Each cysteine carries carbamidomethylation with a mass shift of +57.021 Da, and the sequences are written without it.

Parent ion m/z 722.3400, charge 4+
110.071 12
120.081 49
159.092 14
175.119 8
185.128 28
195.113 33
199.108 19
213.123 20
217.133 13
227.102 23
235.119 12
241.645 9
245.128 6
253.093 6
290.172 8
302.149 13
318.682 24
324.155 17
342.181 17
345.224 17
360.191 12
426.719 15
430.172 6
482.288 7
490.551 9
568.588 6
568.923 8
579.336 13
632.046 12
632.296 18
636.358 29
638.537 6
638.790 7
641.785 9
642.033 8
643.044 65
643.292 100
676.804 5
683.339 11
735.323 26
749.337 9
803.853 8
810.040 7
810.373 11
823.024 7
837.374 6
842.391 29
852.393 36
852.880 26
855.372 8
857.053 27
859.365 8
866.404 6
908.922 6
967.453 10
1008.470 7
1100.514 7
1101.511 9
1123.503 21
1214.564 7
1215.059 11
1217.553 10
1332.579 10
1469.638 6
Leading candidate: (+42.01)-ATFPPEWAQLPHHDSYDSEGPHGLR - 0.90
PTMs: acetylation on the N-terminus | Formula: C130H180N36O40 | Monoisotopic mass: 2885.3158 Da | Explained intensity: 44% | Species: Homo sapiens | Observed mass: 2885.331 Da | Order taken from the database: A1-F3, P5-E6, A8-Q9, S15-Y16, S18-E19, G23-L24
Peak identities:
- y1 +R, 175.119
- y3 +GL, 345.224
- y4 +H, 482.288
- y4^2, 241.645
- y5 +P, 579.336
- y5^2, 290.172
- y6 +G, 636.358
- y6^2, 318.682
- y8^2 +SE, 426.719
- y9 +D, 967.453
- y11 +SY, 1217.553
- y12 +D, 1332.579
- y13 +H, 1469.638
- y13^2, 735.323
- y13^3, 490.551
- y14^2 +H, 803.853
- y15^3 +P, 568.588
- y16^2 +L, 908.922
- y18^2 +AQ, 1008.470
- y19^2 +W, 1101.511
- y21^2 +PE, 1214.564
- y21^3, 810.040
- y22^3 +P, 842.391
- y22^4, 632.046
- internal PPE, 324.155
- internal FPP, 342.181
- immonium H, 110.071
- immonium F, 120.081
- immonium W, 159.092
- y15^3+i, 568.923
- y22^4+i, 632.296
- y21^3+i, 810.373
- y21^2+i, 1215.059

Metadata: Taxonomy: Homo sapiens. Proteolytic enzyme: trypsin. Fragmentation technique: HCD.